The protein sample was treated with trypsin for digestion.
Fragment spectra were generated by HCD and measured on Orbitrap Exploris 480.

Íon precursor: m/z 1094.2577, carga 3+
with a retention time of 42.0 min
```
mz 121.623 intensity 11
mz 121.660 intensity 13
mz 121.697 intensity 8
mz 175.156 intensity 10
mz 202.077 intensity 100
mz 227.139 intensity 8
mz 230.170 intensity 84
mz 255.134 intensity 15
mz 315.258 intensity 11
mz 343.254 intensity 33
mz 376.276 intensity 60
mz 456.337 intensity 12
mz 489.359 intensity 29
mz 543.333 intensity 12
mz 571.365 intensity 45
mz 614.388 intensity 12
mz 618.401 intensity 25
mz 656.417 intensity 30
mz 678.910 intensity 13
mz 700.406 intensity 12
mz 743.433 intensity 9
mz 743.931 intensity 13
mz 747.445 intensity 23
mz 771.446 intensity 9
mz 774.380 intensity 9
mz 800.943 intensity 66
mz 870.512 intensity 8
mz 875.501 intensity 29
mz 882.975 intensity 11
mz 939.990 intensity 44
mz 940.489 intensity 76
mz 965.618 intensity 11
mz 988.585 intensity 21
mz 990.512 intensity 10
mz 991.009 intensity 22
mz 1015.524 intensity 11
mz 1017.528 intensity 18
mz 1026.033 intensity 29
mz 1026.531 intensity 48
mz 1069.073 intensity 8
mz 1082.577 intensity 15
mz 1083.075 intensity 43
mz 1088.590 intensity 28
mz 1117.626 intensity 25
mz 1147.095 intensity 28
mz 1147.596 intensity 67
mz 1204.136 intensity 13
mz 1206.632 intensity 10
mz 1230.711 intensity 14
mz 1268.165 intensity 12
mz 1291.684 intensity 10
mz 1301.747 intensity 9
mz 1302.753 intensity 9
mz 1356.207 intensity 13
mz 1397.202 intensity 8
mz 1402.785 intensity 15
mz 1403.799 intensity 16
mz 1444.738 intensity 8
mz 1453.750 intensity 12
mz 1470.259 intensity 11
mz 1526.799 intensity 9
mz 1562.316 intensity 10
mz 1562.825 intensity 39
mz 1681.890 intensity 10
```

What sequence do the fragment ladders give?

Precursor m/z 1094.2577, charge 3+, neutral mass 3279.751 Da.

Stepping through the y ions from the C-terminus, beginning from water plus a proton (19.018):
y1 376.276: +357.258 = K(+229.16)
y2 489.359: +113.083 = L/I
y3 618.401: +129.042 = E
y4 747.445: +129.044 = E
y5 875.501: +128.056 = Q
y6 988.585: +113.084 = L/I
y7 1117.626: +129.041 = E
y8 1230.711: +113.085 = L/I
y9 1301.747: +71.036 = A
y10 1402.785: +101.038 = T
Interval from the last y ion to the full peptide (MH+): 1877.97 = a gap, not read here

b series (read from the N-terminus; start 1.007, a proton):
b1 343.254: +342.247 = L/I with the terminal +229.16
b2 456.337: +113.083 = L/I
b3 571.365: +115.028 = D
b4 700.406: +129.041 = E
b5 771.446: +71.040 = A
b6 870.512: +99.066 = V

Across the two ladders, b 870.512 to the complement of y 1402.785: 1008.47 = a gap, not read here

These steps get as far as [TMT6plex]-LLDEAV[1008.47 Da]TALELQEELK[TMT6plex], leaving the gaps open. Mass does not tell L from I, so L stands for either.

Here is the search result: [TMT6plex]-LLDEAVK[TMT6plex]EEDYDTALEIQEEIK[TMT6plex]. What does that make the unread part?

K[TMT6plex]EEDYD accounts for the 1008.47 gap (calc. 1008.460).
Whole peptide: calculated 3279.758 Da, measured 3279.751.

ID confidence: 0.99
Identified fragments: [(230.17, "cleaved tag"), (315.26, "a1"), (343.25, "b1"), (376.28, "y1"), (456.34, "b2"), (489.36, "y2"), (571.37, "b3"), (614.39, "b7(2+)"), (618.40, "y3"), (678.91, "b8(2+)"), (700.41, "b4"), (743.43, "b9(2+)"), (743.93, "b9(2+) 13C"), (747.45, "y4"), (771.45, "b5"), (800.94, "b10(2+)"), (870.51, "b6"), (875.50, "y5"), (939.99, "b12(2+)"), (940.49, "b12(2+) 13C"), (988.59, "y6"), (990.51, "b13(2+)"), (991.01, "b13(2+) 13C"), (1026.03, "b14(2+)"), (1026.53, "b14(2+) 13C"), (1082.58, "b15(2+)"), (1088.59, "p-NH3(3+)"), (1117.63, "y7"), (1147.10, "b16(2+)"), (1147.60, "b16(2+) 13C"), (1230.71, "y8"), (1301.75, "y9"), (1302.75, "y9 13C"), (1402.79, "y10"), (1403.80, "y10 13C"), (1444.74, "b21-NH3(2+)")]